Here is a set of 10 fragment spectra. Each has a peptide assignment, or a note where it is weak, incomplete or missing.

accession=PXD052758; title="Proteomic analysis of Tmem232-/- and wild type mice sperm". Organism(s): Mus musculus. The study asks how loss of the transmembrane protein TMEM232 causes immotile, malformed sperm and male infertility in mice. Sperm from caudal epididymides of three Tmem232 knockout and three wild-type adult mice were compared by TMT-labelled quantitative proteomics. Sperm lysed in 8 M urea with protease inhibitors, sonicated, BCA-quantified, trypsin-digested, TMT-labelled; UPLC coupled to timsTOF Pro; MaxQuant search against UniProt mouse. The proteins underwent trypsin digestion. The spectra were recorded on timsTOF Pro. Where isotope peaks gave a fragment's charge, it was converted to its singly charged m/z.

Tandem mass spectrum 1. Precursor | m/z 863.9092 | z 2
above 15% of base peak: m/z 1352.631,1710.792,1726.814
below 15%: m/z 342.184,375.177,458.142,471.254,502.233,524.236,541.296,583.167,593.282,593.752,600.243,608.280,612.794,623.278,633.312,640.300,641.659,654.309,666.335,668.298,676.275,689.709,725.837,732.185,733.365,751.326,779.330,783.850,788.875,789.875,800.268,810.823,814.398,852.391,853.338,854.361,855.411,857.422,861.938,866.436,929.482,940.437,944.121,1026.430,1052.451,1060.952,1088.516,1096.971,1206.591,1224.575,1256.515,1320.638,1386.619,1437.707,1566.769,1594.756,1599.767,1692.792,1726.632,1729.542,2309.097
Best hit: KVNESTQNWHQLEN
Probability: 99%
Next best: none
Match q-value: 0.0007
Peak labels: 471.254 -> b4 | 612.794 -> b10²⁺ | 623.278 -> y5-NH3 | 640.300 -> y5 | 668.298 -> b11-NH3²⁺ | 733.365 -> b12²⁺ | 788.875 -> b13-H2O²⁺ | 855.411 -> precursor-NH3²⁺ | 940.437 -> y7 | 1224.575 -> b10 | 1352.631 -> b11 | 1566.769 -> a13 | 1594.756 -> b13 | 1726.814 -> precursor

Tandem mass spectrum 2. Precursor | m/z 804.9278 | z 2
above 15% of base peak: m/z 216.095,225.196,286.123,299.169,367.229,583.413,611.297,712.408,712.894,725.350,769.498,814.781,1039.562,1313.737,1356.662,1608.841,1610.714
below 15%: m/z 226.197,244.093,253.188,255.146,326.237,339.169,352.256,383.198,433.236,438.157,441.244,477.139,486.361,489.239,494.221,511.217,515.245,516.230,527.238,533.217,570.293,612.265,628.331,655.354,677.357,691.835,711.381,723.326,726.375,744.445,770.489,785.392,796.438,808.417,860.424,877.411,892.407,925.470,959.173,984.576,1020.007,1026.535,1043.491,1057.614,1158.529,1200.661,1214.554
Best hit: (+26.02)-LLVVDKETDEFFK
Probability: 70%
Next best: none
Peak labels: 225.196 -> a2 | 253.188 -> b2 | 352.256 -> b3 | 441.244 -> y3 | 570.293 -> y4 | 726.375 -> y12-H2O²⁺ | 1039.562 -> b9 | 1043.491 -> y8 | 1158.529 -> y9 | 1356.662 -> y11 | 1608.841 -> precursor

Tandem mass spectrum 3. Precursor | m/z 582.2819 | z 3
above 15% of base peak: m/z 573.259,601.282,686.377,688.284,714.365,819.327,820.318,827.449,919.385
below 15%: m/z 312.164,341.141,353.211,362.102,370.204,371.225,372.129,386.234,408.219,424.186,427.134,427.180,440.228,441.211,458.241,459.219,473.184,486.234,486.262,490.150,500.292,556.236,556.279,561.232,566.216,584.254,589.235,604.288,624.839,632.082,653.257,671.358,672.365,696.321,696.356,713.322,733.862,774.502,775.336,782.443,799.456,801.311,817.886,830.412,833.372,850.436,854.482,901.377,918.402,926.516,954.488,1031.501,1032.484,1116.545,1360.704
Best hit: KLEDDILVMDDQNS(-18.01)K
Probability: 85%
Next best: none
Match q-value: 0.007
Peak labels: 312.164 -> y3-H2O | 362.102 -> internal MDD | 371.225 -> b3 | 440.228 -> y4-H2O | 441.211 -> y4-NH3 | 458.241 -> y4 | 473.184 -> internal LEDD | 486.262 -> b4 | 556.236 -> y5-NH3 | 573.259 -> y5 | 584.254 -> b5-NH3 | 601.282 -> b5 | 688.284 -> y6 | 696.356 -> b6-H2O | 714.365 -> b6 | 799.456 -> a7 | 801.311 -> y7-H2O | 819.327 -> y7 | 827.449 -> b7 | 901.377 -> y8-NH3 | 918.402 -> y8 | 926.516 -> b8 | 1031.501 -> y9

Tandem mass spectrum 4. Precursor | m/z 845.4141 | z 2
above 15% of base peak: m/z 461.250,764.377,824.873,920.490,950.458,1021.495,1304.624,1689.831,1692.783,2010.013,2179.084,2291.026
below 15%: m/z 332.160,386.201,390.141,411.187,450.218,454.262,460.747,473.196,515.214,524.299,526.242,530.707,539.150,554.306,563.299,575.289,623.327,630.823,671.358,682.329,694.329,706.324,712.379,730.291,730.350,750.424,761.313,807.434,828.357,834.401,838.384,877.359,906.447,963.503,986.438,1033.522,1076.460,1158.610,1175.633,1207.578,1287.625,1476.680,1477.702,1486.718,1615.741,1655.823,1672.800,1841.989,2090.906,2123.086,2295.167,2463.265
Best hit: TINGPWAWSNIDTSK
Probability: 99%
Next best: none
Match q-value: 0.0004
Peak labels: 386.201 -> b4 | 450.218 -> y4 | 563.299 -> y5 | 764.377 -> y7 | 950.458 -> y8 | 1021.495 -> y9 | 1207.578 -> y10 | 1304.624 -> y11

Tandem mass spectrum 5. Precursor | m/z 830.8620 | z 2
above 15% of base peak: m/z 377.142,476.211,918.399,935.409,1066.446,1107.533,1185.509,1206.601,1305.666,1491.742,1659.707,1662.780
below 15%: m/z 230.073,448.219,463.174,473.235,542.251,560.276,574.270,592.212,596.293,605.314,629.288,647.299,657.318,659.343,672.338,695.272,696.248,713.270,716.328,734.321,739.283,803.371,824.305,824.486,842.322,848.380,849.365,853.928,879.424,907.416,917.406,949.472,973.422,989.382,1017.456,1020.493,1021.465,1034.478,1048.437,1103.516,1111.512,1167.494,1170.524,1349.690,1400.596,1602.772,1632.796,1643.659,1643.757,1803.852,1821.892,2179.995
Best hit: NDFVPVFESSSNSMT
Probability: 90%
Next best: none
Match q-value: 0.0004
Peak labels: 230.073 -> b2 | 377.142 -> b3 | 448.219 -> a4 | 473.235 -> internal PVFE | 476.211 -> b4 | 647.299 -> internal PVFESS | 672.338 -> b6 | 695.272 -> y7-H2O | 696.248 -> y7-NH3 | 713.270 -> y7 | 824.305 -> y8-H2O | 842.322 -> y8 | 989.382 -> y9 | 1017.456 -> b9-H2O | 1167.494 -> y11-H2O | 1185.509 -> y11

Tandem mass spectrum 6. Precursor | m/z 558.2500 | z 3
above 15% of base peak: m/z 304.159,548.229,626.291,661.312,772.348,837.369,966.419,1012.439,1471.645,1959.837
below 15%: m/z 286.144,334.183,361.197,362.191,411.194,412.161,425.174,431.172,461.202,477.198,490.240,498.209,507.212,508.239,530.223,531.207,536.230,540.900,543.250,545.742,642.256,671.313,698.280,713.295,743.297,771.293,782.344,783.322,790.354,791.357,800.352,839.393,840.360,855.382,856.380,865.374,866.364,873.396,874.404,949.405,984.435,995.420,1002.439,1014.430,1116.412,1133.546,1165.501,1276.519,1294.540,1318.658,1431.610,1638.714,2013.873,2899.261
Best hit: QLHEYET(-18.01)ELEDER
Probability: 90%
Next best: none
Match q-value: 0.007
Peak labels: 304.159 -> y2 | 361.197 -> b3-H2O | 490.240 -> b4-H2O | 498.209 -> b8-NH3²⁺ | 530.223 -> y4-H2O | 531.207 -> y4-NH3 | 548.229 -> y4 | 661.312 -> y5 | 671.313 -> b5 | 772.348 -> y6-H2O | 782.344 -> b6-H2O | 783.322 -> b6-NH3 | 790.354 -> y6 | 800.352 -> b6 | 855.382 -> y7-H2O | 856.380 -> y7-NH3 | 865.374 -> b7-H2O | 866.364 -> b7-NH3 | 873.396 -> y7 | 984.435 -> y8-H2O | 995.420 -> b8-NH3 | 1002.439 -> y8 | 1012.439 -> b8 | 1165.501 -> y9 | 1276.519 -> y10-H2O | 1294.540 -> y10 | 1431.610 -> y11

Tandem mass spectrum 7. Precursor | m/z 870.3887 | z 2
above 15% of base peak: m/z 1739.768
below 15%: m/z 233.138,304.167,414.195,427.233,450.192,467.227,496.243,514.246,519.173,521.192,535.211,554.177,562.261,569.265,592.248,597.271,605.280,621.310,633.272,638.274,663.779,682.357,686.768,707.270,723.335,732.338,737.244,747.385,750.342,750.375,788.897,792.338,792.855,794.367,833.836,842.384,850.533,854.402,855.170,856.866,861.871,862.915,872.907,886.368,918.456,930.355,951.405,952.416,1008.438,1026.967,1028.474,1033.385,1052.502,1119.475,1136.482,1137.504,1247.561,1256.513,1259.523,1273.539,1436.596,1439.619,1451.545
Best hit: GVFYHQGQC(+57.02)C(+57.02)VAASR
Probability: 90%
Next best: none
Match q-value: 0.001
Peak labels: 304.167 -> b3 | 467.227 -> b4 | 732.338 -> b6 | 792.338 -> y13²⁺ | 861.871 -> precursor-NH3²⁺ | 951.405 -> y8 | 1136.482 -> y10 | 1256.513 -> y11-NH3 | 1273.539 -> y11 | 1436.596 -> y12 | 1739.768 -> precursor

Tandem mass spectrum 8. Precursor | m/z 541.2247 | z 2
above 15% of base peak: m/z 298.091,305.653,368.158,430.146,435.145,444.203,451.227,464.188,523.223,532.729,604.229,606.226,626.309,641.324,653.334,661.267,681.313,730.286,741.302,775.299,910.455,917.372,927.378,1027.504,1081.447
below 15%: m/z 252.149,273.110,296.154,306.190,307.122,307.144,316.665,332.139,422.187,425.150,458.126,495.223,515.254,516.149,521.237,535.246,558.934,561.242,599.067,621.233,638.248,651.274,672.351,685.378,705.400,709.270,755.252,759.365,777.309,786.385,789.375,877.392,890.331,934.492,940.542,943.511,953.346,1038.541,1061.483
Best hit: GPWHC(+57.02)HC(+57.02)K
Probability: 98%
Next best: none
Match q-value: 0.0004
Peak labels: 307.144 -> y2 | 444.203 -> y3 | 458.126 -> internal C(+57.02)HC(+57.02) | 464.188 -> y6²⁺ | 604.229 -> y4 | 621.233 -> internal WHC(+57.02)H | 638.248 -> b5 | 741.302 -> y5 | 775.299 -> b6 | 927.378 -> y6 | 1081.447 -> precursor

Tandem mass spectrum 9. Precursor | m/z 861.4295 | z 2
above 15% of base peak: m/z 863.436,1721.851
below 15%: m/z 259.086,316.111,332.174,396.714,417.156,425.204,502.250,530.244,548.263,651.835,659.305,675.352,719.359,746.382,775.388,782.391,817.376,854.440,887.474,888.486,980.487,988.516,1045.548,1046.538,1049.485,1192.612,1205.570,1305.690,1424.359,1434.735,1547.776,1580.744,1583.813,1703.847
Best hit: TGEEIFGTIGMRPN(+0.98)AK
Probability: 65%
Next best: none
Peak labels: 417.156 -> b4 | 502.250 -> a5 | 530.244 -> b5 | 659.305 -> b6-H2O | 782.391 -> y14²⁺ | 817.376 -> b8-H2O | 887.474 -> y8 | 988.516 -> y9 | 1045.548 -> y10 | 1192.612 -> y11 | 1305.690 -> y12 | 1434.735 -> y13 | 1721.851 -> precursor

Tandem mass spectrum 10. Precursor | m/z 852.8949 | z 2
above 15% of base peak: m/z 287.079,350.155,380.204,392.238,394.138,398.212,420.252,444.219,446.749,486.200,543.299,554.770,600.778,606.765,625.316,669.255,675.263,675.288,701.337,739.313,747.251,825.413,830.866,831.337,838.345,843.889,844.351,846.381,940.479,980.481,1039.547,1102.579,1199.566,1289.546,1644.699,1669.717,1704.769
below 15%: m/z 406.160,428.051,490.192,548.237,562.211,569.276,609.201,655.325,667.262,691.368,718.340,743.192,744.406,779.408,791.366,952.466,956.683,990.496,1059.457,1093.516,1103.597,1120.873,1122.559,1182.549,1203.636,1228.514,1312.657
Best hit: HFIEQGINVC(+57.02)LC(+57.02)QS
Probability: 50%
Next best: none
Peak labels: 380.204 -> b3-H2O | 394.138 -> y3 | 398.212 -> b3 | 490.192 -> y4-NH3 | 655.325 -> b5 | 667.262 -> y5 | 791.366 -> b13-H2O²⁺ | 825.413 -> b7 | 843.889 -> precursor-H2O²⁺ | 1289.546 -> y11-H2O | 1704.769 -> precursor